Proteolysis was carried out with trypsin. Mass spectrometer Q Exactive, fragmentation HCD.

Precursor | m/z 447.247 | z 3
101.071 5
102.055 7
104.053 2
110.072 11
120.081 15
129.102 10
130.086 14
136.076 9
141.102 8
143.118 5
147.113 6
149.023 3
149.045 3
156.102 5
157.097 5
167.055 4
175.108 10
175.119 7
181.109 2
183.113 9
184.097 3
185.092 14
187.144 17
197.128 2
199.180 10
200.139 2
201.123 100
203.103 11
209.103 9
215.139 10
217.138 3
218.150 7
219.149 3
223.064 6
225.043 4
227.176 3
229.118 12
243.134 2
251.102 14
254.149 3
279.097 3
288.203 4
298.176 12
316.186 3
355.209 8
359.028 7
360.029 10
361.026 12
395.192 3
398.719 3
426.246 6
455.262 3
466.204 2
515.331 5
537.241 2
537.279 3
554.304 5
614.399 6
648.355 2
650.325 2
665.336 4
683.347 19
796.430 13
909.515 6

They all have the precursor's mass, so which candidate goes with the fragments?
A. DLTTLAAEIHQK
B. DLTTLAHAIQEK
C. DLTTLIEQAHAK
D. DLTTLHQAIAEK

Best fit: C
Counting the matched b and y ions gives 6 for A, 6 for B, 11 for C and 6 for D.

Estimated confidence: high
Peak labels: 101.071 is Q immonium; 102.055 is E immonium; 110.072 is H immonium; 129.102 is y1-H2O; 130.086 is y1-NH3; 147.113 is y1; 175.108 is TT-CO internal; 181.109 is AH-CO internal; 185.092 is TT-H2O internal; 187.144 is LT-CO internal; 197.128 is LT-H2O internal; 199.180 is LI-CO internal; 200.139 is y2-H2O; 201.123 is a2; 203.103 is TT internal; 209.103 is AH internal; 215.139 is LT internal; 218.150 is y2; 227.176 is LI internal; 229.118 is b2; 243.134 is IE internal; 298.176 is LTT-H2O internal; 316.186 is LTT internal; 355.209 is y3; 398.719 is y7^2; 426.246 is y4; 455.262 is y8^2; 466.204 is EQAH internal; 537.279 is y5-NH3; 554.304 is y5; 665.336 is y6-H2O; 683.347 is y6; 796.430 is y7; 909.515 is y8